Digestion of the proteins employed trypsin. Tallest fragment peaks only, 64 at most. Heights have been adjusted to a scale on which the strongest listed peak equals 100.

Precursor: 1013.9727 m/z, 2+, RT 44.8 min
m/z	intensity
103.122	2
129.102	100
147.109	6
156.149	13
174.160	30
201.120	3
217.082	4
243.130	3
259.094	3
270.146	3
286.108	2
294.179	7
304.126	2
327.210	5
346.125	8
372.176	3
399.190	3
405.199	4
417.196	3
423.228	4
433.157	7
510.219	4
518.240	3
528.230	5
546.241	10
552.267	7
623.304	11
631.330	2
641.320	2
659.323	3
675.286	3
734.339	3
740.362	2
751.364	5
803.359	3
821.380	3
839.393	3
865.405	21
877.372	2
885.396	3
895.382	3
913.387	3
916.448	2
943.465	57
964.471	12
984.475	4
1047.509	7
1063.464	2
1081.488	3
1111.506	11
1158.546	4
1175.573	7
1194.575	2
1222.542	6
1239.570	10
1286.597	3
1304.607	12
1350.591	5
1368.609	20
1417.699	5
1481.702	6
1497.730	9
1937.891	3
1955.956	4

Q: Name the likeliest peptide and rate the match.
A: LSSEEIEQM[+15.9949]VNQAEEFK
Assignment confidence: 0.90

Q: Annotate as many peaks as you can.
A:
129.102: y1-H2O
201.120: b2
270.146: b3-H2O
294.179: y2
346.125: internal-SEE
372.176: internal-EEI
399.190: b4-H2O
417.196: b4
423.228: y3
433.157: internal-SSEE
528.230: b5-H2O
546.241: b5
552.267: y4
623.304: y5
631.330: a6
641.320: b6-H2O
659.323: b6
734.339: y6-NH3
751.364: y6
865.405: y7
964.471: y8
1047.509: y9-CH4SO
1063.464: b9
1111.506: y9
1175.573: y10-CH4SO
1222.542: y10-NH3
1239.570: y10
1304.607: y11-CH4SO
1350.591: y11-H2O
1368.609: y11
1417.699: y12-CH4SO
1481.702: y12

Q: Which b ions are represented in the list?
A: b2, b4, b5, b6 and b9.

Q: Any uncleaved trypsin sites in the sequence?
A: No missed cleavages.

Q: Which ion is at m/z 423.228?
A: At m/z 423.228: y3, corresponding to the last 3 residues (EFK), charge 1+.